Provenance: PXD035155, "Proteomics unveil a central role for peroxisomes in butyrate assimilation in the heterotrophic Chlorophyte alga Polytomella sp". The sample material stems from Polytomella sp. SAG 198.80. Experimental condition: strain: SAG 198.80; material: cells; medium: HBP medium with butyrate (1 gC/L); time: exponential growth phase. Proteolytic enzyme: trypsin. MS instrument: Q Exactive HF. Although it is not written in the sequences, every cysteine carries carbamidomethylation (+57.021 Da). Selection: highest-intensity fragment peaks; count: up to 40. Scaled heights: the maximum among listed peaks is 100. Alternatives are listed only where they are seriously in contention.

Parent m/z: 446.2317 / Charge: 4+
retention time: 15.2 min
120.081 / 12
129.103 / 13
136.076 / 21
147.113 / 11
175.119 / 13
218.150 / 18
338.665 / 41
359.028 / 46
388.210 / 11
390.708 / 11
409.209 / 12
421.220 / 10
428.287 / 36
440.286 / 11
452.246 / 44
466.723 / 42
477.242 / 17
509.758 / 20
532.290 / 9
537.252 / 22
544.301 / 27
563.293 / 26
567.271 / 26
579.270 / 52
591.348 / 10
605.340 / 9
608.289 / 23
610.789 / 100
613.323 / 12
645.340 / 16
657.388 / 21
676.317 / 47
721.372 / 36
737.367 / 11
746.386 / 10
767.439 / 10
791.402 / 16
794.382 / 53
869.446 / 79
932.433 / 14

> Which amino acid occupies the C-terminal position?
K (lysine).

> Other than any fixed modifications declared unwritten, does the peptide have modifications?
No modification to report.

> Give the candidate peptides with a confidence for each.
1. IHHVGLCDASTYPIAK - almost certain

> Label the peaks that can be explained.
y1-H2O+ (129.103) | immonium Y (136.076) | y1+ (147.113) | y2+ (218.150) | b3+ (388.210) | b7++ (409.209) | y4+ (428.287) | b8++ (466.723) | b5+ (544.301) | y5+ (591.348) | b6+ (657.388) | b8+ (932.433)

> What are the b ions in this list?
b3, b5, b6, b7 and b8.

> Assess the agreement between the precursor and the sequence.
Computed m/z 446.2305, giving +2.6 ppm error.

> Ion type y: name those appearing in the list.
y1, y2, y4 and y5.